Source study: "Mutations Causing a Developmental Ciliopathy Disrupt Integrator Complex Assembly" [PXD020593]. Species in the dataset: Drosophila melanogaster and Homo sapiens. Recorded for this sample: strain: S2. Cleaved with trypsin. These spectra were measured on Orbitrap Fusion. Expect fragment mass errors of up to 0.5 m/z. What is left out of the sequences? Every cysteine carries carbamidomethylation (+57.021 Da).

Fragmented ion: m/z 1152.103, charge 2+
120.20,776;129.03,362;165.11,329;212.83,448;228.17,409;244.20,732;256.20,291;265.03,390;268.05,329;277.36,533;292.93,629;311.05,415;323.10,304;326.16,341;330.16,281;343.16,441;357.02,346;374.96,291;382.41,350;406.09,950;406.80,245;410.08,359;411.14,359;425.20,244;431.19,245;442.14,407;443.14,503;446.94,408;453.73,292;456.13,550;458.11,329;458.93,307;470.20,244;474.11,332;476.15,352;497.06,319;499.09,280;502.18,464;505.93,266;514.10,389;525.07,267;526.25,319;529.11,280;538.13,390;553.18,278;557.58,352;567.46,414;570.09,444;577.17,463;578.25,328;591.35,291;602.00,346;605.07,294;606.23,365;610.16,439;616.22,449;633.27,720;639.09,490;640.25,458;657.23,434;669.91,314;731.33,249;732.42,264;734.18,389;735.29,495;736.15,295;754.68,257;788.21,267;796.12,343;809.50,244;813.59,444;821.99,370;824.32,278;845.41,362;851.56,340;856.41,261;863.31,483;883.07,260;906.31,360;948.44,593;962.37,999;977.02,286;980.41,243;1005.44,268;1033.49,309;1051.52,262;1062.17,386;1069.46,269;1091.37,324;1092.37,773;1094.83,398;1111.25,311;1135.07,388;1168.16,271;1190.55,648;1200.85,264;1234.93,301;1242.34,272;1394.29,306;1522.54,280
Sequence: EYLINYLGFVEVETPTLFR, 0.99
Modified residues: none | Molecular formula: C110H163N23O31 | Theoretical neutral mass: 2302.1885 Da | Intensity explained: 16% | Bond coverage: 7 of 18 | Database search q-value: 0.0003 | Protein: Aspartyl-tRNA synthetase, mitochondrial, isoform D (AspRS-m, M9PDL2) | Residues: 611-629 | Organism: Drosophila melanogaster | Precursor neutral mass: 2302.191 Da | Stretches of unproven order: E1-Y2, I4-F9, T14-R19
Labelled peaks: y6 = 734.18; y7 = 863.31; y8 = 962.37; y9 = 1091.37; y10 = 1190.55; b2 = 292.93; b3 = 406.09; a2 = 265.03; b5-NH3 or y5-NH3 = 616.22; y5 or b5 = 633.27